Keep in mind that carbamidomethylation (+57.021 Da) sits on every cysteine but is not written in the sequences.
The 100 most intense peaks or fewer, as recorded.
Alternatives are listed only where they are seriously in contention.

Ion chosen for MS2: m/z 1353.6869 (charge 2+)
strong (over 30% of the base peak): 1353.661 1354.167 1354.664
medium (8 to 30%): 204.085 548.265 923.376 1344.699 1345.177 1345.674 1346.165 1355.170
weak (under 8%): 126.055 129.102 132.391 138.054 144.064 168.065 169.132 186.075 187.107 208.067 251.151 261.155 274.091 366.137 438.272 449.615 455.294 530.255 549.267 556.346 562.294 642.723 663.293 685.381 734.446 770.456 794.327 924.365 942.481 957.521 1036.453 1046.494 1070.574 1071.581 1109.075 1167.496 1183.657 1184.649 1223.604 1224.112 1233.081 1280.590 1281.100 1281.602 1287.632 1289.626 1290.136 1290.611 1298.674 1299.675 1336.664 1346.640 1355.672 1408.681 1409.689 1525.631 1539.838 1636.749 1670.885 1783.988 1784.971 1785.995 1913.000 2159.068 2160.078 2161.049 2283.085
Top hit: KLNVTEQEKIDKLMIEMDGTENK
Chance of being right: 99%
Elemental formula: C114H196N30O41S2
Calculated mass: 2705.3616 Da
Explained intensity: 36%
Organism: Homo sapiens
Neutral mass: 2705.359 Da
Ions assigned:
* 548.265 = y(5)
* 1345.177 = prec-17^2
* 1345.674 = prec-17^2 13C
* 1344.699 = prec-18^2
* 923.376 = y(8)
* 1346.165 = prec-17^2 13C2
* 1281.602 = y(11) 13C
* 794.327 = y(7)
* 1280.590 = y(11)
* 1298.674 = b(11)
* 2160.078 = b(18) 13C
* 2159.068 = b(18)
* 129.102 = y(1)-18
* 1036.453 = y(9)
* 1070.574 = b(9)
* 1408.681 = y(12)
* 261.155 = y(2)
* 455.294 = b(4)
* 1289.626 = y(22)^2
* 1539.838 = b(13)
* 549.267 = y(5) 13C
* 1224.112 = b(21)^2 13C
* 1299.675 = b(11) 13C
* 1409.689 = y(12) 13C
* 663.293 = y(6)
* 1167.496 = y(10)
* 1913.000 = b(16)
* 1783.988 = b(15)
* 942.481 = b(8)
* 1233.081 = y(21)^2
* 1670.885 = b(14)
* 685.381 = b(6)
* 1183.657 = b(10)
* 556.346 = b(5)
* 1290.136 = y(22)^2 13C
* 1636.749 = y(14)
* 1223.604 = b(21)^2
* 1071.581 = b(9) 13C
* 438.272 = b(4)-17
* 530.255 = y(5)-18

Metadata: Organism: Homo sapiens. The sample: material: ejaculated spermatozoa. Proteins were cut into peptides with trypsin. Fragmentation mode: HCD.